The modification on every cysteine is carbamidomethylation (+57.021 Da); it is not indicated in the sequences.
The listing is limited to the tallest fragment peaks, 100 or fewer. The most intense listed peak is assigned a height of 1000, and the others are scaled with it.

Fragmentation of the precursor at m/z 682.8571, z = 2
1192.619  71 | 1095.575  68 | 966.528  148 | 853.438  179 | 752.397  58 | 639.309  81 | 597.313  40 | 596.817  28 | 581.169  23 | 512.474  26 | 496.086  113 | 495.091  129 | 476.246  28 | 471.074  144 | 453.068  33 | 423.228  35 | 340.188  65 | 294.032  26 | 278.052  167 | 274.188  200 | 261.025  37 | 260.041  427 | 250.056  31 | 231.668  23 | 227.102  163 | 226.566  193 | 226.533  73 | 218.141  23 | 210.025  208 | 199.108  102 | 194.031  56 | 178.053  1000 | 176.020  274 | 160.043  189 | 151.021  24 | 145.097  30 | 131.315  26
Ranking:
1) ATPELTLYSDVR (secure, 99%)
Chemical formula: C60H97N15O21; Theoretical neutral mass: 1363.6983 Da; Mass error: +1.0 ppm; Matched intensity: 20%; Cleavages seen: 8 of 11; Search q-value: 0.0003; From protein: Uncharacterized protein (Ferpe_1924, H9UEN0); Organism: Fervidobacterium pennivorans; Neutral mass: 1363.700 Da
Marked peaks: 274.188 -> y(2) +VR | 476.246 -> y(4) +SD | 639.309 -> y(5) +Y | 752.397 -> y(6) +L | 853.438 -> y(7) +T | 966.528 -> y(8) +L | 1095.575 -> y(9) +E | 1192.619 -> y(10) +P | 596.817 -> y(10)^2 | 145.097 -> a(2) | 597.313 -> y(10)^2 M+1

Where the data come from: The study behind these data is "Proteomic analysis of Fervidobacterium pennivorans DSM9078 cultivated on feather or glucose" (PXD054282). The sample originates from Fervidobacterium pennivorans DSM 9078. Experimental condition: strain: DSM 9078; genome: CP003260. The protease used was trypsin. The instrument used was Orbitrap Exploris 480.